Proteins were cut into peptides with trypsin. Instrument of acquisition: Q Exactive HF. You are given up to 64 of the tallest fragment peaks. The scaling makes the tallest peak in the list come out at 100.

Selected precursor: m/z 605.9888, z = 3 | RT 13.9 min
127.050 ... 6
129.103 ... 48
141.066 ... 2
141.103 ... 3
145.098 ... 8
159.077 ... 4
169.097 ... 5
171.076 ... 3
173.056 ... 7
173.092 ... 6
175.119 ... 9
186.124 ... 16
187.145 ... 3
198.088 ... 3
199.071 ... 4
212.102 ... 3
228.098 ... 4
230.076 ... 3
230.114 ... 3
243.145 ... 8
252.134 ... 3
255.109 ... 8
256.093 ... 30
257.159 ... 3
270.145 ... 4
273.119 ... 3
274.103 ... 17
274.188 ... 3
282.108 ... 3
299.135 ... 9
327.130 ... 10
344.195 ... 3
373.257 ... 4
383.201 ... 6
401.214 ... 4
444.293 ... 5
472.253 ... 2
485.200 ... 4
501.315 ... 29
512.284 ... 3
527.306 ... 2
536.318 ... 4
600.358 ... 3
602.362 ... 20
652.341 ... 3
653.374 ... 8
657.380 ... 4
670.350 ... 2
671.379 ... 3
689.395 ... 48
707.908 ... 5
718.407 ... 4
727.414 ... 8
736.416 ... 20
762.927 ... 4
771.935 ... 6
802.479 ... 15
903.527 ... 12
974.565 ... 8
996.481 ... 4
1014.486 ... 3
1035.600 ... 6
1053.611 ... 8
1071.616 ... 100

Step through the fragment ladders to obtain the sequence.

In neutral form, the 3+ precursor at m/z 605.9888 has a mass of 1814.945 Da.

y ions in order from the C-terminus, measured from water plus a proton (19.018):
y1 175.119: +156.101 = R
y2 274.188: +99.069 = V
y3 373.257: +99.069 = V
y4 444.293: +71.036 = A
y5 501.315: +57.022 = G
y6 602.362: +101.047 = T
y7 689.395: +87.033 = S
y8 802.479: +113.084 = L/I
y9 903.527: +101.048 = T
y10 974.565: +71.038 = A
y11 1071.616: +97.051 = P
Gap between the last y ion and the whole peptide (MH+): 744.34 = an unread stretch

b ladder, starting at 1.007 for a proton, read from the N-terminus:
b2 173.056: +172.049 = tentatively D + G, order unknown
b3 274.103: +101.047 = T
b? 1014.486: +740.383 = an unread stretch

Given the precursor mass, the b ion at 274.103 and the y ion at 1071.616 break bonds that are 471.24 apart: an unread stretch

So far the sequence reads [gap 172.049]T[gap 471.24]PATLSTGAVVR, with masses in place of the unread parts. I and L are not distinguished.

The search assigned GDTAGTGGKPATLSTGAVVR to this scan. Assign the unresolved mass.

GD accounts for the 172.049 gap (calc. 172.048).
AGTGGK accounts for the 471.24 gap (calc. 471.244).
Calculated mass 1814.949 Da; observed 1814.945 Da.

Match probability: 0.99
Ion assignments:
175.119  y1
274.188  y2
373.257  y3
444.293  y4
501.315  y5
602.362  y6
689.395  y7
802.479  y8
903.527  y9
974.565  y10
1071.616  y11
600.358  y12^2
657.380  y14^2
707.908  y15^2
736.416  y16^2
771.935  y17^2
173.056  b2
274.103  b3
1014.486  b12
257.159  y2-NH3
671.379  y7-H2O
1053.611  y11-H2O
527.306  y11-H2O^2
727.414  y16-H2O^2
762.927  y17-H2O^2
256.093  b3-H2O
327.130  b4-H2O
485.200  b6-H2O
996.481  b12-H2O
141.066  internal GT-H2O
141.103  internal PA-CO
145.098  internal TA-CO
159.077  internal GT
169.097  internal PA
173.092  internal TA
186.124  internal GK
212.102  internal TAG-H2O
230.114  internal TAG
243.145  internal GGK
252.134  internal PAT-H2O
270.145  internal PAT
273.119  internal GTGG
344.195  internal TGGK